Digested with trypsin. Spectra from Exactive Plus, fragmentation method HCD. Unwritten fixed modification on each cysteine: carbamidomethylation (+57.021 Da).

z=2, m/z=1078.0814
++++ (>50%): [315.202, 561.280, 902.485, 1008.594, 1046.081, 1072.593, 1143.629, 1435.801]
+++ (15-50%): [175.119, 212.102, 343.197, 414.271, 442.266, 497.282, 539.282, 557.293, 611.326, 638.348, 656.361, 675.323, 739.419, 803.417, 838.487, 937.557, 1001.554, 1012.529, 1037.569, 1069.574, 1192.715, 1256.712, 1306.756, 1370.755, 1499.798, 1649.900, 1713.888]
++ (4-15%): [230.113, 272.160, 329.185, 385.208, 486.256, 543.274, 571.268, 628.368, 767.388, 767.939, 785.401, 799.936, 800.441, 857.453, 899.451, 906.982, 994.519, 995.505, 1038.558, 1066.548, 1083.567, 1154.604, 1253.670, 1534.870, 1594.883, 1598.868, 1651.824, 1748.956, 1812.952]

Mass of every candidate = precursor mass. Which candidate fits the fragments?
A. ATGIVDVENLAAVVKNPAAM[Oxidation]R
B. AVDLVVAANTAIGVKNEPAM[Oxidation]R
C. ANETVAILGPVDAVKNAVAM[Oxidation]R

The answer is A. The counts of b and y ions that match are 29 for A, 1 for B and 1 for C.

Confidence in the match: 99%
Peak annotations: 1046.08 p-CH4SO++; 1143.63 y11; 561.28 y5; 902.49 y8; 315.20 a4; 1008.59 y10-CH4SO; 1072.59 y10; 1435.80 y14-CH4SO; 838.49 y8-CH4SO; 675.32 y6; 497.28 y5-CH4SO; 803.42 y7; 343.20 b4; 611.33 y6-CH4SO; 1499.80 y14; 1001.55 y9; 212.10 b3-H2O; 1306.76 y13-CH4SO; 739.42 y7-CH4SO; 937.56 y9-CH4SO; 1370.76 y13; 1649.90 y16-CH4SO; 557.29 b6; 1012.53 b10; 1713.89 y16; 1192.72 y12-CH4SO; 175.12 y1; 539.28 b6-H2O; 1256.71 y12; 442.27 b5; 1069.57 p-NH3++; 638.35 b7-H2O; 656.36 b7; 414.27 a5; 1748.96 y17-CH4SO; 785.40 b8; 1594.88 b16; 1534.87 y15-CH4SO; 800.44 y15++ M+1; 995.51 b10-NH3; 767.94 y15-CH4SO++; 899.45 b9; 1598.87 y15; 1812.95 y17; 799.94 y15++; 1083.57 b11; 230.11 b3; 385.21 int. GIVD; 1154.60 b12; 272.16 int. TGI; 994.52 b10-H2O; 628.37 a7; 1066.55 b11-NH3; 906.98 y17++; 767.39 b8-H2O; 1253.67 b13; 857.45 y16++